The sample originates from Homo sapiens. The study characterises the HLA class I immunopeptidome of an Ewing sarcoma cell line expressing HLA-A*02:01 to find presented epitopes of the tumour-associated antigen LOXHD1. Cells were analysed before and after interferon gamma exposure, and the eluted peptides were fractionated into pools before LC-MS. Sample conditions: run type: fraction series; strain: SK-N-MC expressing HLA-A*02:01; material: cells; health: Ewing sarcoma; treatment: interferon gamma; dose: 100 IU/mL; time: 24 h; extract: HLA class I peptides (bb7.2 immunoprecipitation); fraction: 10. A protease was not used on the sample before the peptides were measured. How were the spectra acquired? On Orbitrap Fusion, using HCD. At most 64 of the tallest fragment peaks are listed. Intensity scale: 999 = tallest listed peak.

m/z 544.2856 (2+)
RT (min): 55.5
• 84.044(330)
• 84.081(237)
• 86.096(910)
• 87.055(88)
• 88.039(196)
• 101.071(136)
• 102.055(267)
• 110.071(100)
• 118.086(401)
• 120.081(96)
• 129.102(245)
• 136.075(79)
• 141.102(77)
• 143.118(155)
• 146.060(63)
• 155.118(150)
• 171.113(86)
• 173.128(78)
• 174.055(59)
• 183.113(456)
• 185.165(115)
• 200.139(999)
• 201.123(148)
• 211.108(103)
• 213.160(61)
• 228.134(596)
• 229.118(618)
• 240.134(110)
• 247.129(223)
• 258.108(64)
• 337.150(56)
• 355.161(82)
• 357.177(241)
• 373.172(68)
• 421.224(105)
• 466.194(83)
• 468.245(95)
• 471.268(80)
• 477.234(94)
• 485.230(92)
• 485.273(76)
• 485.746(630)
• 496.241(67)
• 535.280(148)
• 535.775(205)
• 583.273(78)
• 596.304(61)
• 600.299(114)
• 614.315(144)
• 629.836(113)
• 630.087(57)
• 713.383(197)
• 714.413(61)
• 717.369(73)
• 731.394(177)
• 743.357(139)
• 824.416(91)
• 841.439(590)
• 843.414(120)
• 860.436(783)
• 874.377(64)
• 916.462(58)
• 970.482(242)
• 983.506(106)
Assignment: NLEKDLQEV
Conf.: high
Mods: none
Elemental formula: C46H78N12O18
Mass error: +0.9 ppm
From protein: Talin-1 (TLN1, Q9Y490)
Protein positions: 1059-1067
Species: Homo sapiens
Observed mass: 1086.557 Da
Residues whose order the peaks leave open: N1-L2
Peaks accounted for: 84.044 = imm E-H2O, 84.081 = imm K-NH3, 86.096 = imm L/I, 87.055 = a1, 88.039 = imm D, 101.071 = imm Q, 102.055 = imm E, 118.086 = y1, 200.139 = a2, 211.108 = b2-NH3, 228.134 = b2, 229.118 = y2-H2O, 247.129 = y2, 258.108 = internal QE, 355.161 = internal EKD-H2O, 357.177 = b3, 373.172 = internal EKD, 421.224 = b7^2+, 468.245 = b4-NH3, 477.234 = b8-NH3^2+, 485.273 = b4, 485.746 = b8^2+, 535.280 = precursor-H2O^2+, 535.775 = precursor-NH3^2+, 583.273 = b5-NH3, 600.299 = b5, 713.383 = b6, 731.394 = y6, 824.416 = b7-NH3, 841.439 = b7, 843.414 = y7-NH3, 860.436 = y7, 970.482 = b8